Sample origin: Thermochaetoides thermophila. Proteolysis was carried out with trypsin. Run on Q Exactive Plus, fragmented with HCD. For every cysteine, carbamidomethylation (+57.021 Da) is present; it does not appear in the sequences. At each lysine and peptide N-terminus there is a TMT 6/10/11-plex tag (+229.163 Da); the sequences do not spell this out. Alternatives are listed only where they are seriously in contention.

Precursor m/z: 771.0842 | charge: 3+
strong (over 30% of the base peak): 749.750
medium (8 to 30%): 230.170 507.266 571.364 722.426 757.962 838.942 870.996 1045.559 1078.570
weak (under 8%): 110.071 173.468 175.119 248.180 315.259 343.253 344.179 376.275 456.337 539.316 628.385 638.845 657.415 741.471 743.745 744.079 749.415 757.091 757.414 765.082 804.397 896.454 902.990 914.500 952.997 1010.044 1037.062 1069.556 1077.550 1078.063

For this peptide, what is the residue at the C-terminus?
Arginine, R.

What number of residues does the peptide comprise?
16 amino acid residues.

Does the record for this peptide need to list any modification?
Modified: yes (oxidation on M11).

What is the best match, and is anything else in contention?
* IIDGITEKDVM[Oxidation]DFANR [confident]

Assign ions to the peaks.
ion	m/z
y1	175.119
y4	507.266
b1	343.253
b2	456.337
b3	571.364
b4	628.385
b5	741.471
b9 2+	722.426
b12 2+	902.990
y7-CH4SO	804.397
a1	315.259
precursor-CH4SO 3+	749.750
precursor-H2O 3+	765.082
ITE internal	344.179
cleaved tag	230.170

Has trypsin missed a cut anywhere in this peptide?
The number of missed sites is 1: after K8.

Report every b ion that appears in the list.
b1, b2, b3, b4, b5, b9 and b12.

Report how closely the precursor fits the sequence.
Calc. m/z 771.0838, error +0.5 ppm.